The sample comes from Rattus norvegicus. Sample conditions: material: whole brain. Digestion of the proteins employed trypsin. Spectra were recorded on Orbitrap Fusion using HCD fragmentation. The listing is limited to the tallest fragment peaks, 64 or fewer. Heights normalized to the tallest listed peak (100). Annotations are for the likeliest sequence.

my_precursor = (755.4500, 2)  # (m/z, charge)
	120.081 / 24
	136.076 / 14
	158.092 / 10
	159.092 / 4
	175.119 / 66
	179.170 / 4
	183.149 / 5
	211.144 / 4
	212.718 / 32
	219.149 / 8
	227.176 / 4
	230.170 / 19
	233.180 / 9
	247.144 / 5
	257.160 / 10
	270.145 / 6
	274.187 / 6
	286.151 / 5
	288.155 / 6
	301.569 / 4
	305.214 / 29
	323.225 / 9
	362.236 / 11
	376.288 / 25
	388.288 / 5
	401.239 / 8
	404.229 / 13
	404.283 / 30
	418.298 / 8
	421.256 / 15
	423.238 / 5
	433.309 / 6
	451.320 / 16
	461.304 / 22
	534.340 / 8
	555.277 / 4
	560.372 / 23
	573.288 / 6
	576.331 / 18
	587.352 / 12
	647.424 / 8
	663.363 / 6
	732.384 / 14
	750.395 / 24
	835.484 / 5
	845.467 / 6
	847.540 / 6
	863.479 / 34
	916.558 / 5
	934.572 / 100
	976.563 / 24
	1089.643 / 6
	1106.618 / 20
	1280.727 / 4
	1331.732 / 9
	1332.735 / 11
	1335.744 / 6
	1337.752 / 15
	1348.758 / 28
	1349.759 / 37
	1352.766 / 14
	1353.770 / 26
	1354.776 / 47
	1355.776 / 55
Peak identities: y1 at 175.119 | y2 at 274.187 | y3 at 421.256 | y4 at 534.340 | y5 at 647.424 | y7 at 847.540 | y8 at 934.572 | y10 at 1106.618 | b1 at 404.283 | b2 at 461.304 | b3 at 576.331 | b4 at 663.363 | b5 at 750.395 | b6 at 863.479 | b7 at 976.563 | b8 at 1089.643 | y1-NH3 at 158.092 | y2-NH3 at 257.160 | y3-NH3 at 404.229 | y8-H2O at 916.558 | b5-H2O at 732.384 | b6-H2O at 845.467 | a1 at 376.288 | a2 at 433.309 | a6 at 835.484 | FV-CO internal at 219.149 | LL internal at 227.176 | FV internal at 247.144 | SSL-H2O internal at 270.145 | SSL internal at 288.155 | SSLL internal at 401.239 | imm(F) at 120.081 | intact tag at 305.214
Rank 1: [+304.2071]-VGDSSLLIFVR (0.99)
Calculated mass: 1508.8887 Da; Precursor mass error: -2.2 ppm; Explained intensity: 56%; Neutral mass: 1508.885 Da